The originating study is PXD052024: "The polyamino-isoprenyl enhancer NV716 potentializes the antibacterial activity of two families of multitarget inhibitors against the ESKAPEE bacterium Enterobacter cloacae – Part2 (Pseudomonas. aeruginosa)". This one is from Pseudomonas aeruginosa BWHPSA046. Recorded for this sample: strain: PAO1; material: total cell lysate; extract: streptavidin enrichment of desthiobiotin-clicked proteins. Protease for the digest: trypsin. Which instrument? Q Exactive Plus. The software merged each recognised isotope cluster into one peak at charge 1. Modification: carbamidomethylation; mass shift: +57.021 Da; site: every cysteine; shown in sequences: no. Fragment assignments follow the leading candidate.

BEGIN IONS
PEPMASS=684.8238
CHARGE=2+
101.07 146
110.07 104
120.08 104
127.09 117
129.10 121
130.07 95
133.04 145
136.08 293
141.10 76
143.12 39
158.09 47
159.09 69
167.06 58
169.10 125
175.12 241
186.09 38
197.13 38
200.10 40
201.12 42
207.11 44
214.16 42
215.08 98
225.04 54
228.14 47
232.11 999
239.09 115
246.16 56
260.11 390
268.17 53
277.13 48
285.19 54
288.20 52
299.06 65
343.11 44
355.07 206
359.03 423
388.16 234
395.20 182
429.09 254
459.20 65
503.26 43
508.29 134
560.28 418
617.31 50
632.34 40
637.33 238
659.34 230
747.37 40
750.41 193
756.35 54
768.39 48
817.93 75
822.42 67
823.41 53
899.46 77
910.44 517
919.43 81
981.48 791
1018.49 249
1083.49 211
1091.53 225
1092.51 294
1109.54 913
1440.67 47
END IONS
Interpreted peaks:
- y1 +R, 175.12
- y3 +GY, 395.20
- y4 +I, 508.29
- y5 +E, 637.33
- y6 +I, 750.41
- y7 +C, 910.44
- y8 +A, 981.48
- y9 +Q, 1109.54
- b2 +CV, 260.11
- b3 +Q, 388.16
- b4 +A, 459.20
- y1-NH3, 158.09
- y9-H2O, 1091.53
- y9-NH3, 1092.51
- a1, 133.04
- a2, 232.11
- QA internal, 200.10
- VQ internal, 228.14
- Q immonium, 101.07
- Y immonium, 136.08
Proposed peptide: CVQACIEIGYR
Match confidence: confident
Could also be: nothing close
Calculated mass: 1367.6326 Da | Error: +0.3 ppm | Matched intensity: 58% | Bonds covered: 8 of 10 | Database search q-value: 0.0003 | Taxon: Pseudomonas aeruginosa | Residues whose order the peaks leave open: C1-V2, G9-Y10